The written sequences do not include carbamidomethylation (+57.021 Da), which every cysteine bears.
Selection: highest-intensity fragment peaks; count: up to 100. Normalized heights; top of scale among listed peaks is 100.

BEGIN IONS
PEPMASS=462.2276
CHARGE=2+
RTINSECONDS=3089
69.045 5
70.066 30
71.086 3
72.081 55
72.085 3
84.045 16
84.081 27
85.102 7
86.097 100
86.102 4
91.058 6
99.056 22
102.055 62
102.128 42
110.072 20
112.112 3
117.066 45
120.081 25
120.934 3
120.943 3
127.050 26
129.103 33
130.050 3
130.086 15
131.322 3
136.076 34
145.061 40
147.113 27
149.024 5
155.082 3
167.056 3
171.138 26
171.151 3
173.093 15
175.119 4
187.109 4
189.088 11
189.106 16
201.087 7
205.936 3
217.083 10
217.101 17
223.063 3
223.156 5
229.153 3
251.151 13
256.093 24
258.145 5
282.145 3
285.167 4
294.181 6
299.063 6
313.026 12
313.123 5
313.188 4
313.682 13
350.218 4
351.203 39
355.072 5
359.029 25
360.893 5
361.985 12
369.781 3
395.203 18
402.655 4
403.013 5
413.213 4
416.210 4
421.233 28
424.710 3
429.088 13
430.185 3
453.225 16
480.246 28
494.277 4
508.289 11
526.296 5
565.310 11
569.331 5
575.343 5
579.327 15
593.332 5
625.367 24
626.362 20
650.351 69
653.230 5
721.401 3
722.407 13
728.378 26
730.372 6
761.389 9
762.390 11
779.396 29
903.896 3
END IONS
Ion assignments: imm(E-H2O) = 84.05, imm(K-NH3) = 84.08, imm(L/I) = 86.10, imm(E) = 102.06, a2 = 117.07, imm(F) = 120.08, b2-H2O = 127.05, y1-H2O = 129.10, y1-NH3 = 130.09, b2 = 145.06, y1 = 147.11, b3-H2O = 256.09, y2 = 294.18, y3 = 351.20, y8-H2O^2+ = 424.71, precursor-H2O^2+ = 453.23, y4 = 480.25, y5 = 593.33, y6 = 650.35, y7-H2O = 761.39, y7 = 779.40
Sequences that fit:
1) GSEGIEGFK | high
Modifications: none | Formula: C40H62N10O15 | Monoisotopic mass: 922.4396 Da | Precursor error: +1.1 ppm | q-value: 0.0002 | Neutral mass: 922.441 Da | Residues the ladder does not order: G1-S2

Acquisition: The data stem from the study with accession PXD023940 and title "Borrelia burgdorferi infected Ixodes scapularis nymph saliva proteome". Sample conditions: organism: Ixodes scapularis; material: saliva. Digestion of the proteins employed trypsin. Tandem mass spectra were obtained on Q Exactive.